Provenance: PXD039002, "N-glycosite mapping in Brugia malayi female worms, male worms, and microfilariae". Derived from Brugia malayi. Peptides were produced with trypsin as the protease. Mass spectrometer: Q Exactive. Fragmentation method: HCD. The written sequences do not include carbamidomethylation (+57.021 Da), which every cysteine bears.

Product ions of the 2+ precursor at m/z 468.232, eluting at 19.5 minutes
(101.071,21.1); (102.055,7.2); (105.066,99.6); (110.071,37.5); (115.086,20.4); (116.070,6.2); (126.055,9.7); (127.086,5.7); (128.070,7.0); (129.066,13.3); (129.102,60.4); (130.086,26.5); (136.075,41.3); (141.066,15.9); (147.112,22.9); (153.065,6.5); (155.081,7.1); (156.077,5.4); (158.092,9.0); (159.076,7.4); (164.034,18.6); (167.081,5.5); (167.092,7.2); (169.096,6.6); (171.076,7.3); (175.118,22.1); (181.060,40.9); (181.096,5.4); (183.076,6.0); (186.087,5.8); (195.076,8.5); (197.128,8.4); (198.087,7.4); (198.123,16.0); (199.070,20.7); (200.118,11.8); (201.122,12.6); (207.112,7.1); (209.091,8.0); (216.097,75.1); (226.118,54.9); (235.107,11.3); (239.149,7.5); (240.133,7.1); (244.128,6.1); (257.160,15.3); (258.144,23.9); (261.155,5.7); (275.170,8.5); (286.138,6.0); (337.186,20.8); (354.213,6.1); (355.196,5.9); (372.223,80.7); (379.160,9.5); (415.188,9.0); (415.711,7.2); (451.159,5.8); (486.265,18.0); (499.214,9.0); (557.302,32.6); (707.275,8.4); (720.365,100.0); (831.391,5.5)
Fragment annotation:
101.071: Q immonium
129.102: y1-H2O
130.086: y1-NH3
136.075: Y immonium
147.112: y1
158.092: int AN-CO
186.087: int AN
198.087: b2-H2O
198.123: int PQ-CO
199.070: b2-NH3
207.112: int YA-CO
216.097: b2
226.118: int PQ
235.107: int YA
257.160: y2-H2O
258.144: y2-NH3
275.170: y2
354.213: y3-H2O
355.196: y3-NH3
372.223: y3
379.160: b3
486.265: y4
557.302: y5
720.365: y6
831.391: y7-NH3
Best candidate: SQYANPQK
Probability correct: 99%
PTMs: none; Theoretical neutral mass: 934.4508 Da; Bond coverage: 6 of 7; Protein's organism: Brugia malayi; Order not shown by the fragments: S1-Q2